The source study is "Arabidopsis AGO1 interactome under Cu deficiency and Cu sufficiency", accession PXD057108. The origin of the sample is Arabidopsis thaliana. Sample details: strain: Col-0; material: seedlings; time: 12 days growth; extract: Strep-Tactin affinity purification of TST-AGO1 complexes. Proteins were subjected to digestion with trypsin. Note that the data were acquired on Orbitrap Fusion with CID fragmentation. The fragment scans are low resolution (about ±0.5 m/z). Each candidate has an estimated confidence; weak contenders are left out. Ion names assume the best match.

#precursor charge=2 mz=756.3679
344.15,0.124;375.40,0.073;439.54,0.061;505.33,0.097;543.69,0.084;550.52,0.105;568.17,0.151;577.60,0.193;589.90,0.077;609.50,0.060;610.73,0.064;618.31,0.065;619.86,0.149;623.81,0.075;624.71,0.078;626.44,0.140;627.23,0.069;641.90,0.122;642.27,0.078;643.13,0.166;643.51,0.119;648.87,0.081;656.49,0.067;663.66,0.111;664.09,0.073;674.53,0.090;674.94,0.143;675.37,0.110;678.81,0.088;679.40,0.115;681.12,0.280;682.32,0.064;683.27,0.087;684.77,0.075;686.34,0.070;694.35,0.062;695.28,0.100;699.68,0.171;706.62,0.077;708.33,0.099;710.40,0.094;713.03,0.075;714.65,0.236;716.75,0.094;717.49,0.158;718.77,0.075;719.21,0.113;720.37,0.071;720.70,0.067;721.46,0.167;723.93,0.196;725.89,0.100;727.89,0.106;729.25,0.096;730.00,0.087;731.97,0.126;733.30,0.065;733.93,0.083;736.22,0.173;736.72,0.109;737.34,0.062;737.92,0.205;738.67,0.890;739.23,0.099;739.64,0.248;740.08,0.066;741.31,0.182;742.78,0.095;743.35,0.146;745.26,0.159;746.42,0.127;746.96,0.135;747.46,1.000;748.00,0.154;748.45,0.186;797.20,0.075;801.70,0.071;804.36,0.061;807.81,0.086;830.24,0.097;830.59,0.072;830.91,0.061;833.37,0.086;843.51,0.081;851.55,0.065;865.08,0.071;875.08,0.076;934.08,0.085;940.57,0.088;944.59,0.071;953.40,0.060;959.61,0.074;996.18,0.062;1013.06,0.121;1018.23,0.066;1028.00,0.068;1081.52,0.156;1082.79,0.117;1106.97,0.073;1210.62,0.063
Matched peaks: 505.33 (y_4), 733.30 (y_6), 830.24 (y_7), 1081.52 (y_9), 626.44 (y_11++), 674.94 (y_12++), 568.17 (b_5), 664.09 (b_6-H2O), 747.46 (precursor-H2O++)
Proposed peptides:
1) YPGIHNPLDDTNR (prob. 99%)
Elemental formula: C65H98N20O22
Share of listed intensity explained: 16%
Cleavages seen: 7 of 12
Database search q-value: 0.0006
Observed mass: 1510.721 Da